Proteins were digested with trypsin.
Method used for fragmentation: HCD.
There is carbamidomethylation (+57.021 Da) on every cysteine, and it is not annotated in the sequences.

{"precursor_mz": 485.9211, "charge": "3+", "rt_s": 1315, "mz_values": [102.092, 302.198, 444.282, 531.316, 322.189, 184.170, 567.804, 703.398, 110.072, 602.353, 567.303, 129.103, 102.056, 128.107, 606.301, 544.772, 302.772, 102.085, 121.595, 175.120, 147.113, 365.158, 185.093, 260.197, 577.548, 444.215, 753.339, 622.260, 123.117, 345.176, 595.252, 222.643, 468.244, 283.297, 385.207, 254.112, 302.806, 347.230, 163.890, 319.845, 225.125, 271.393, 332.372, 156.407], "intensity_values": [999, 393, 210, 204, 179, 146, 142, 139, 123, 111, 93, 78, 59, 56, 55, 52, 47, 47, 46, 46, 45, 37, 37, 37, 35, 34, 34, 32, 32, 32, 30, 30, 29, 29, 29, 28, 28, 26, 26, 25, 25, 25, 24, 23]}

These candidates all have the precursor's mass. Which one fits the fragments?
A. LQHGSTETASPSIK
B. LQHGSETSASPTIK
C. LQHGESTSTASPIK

Answer: A, LQHGSTETASPSIK. b and y ions matched: 9 for A, 4 for B and 6 for C.

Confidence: 99%
Annotation:
- 102.056: immonium E
- 110.072: immonium H
- 129.103: y1-H2O+
- 147.113: y1+
- 222.643: y4++
- 225.125: b2-NH3+
- 260.197: y2+
- 347.230: y3+
- 385.207: int(SPSI)
- 444.282: y4+
- 531.316: y5+
- 602.353: y6+
- 606.301: b6-H2O+
- 703.398: y7+
- 753.339: b7+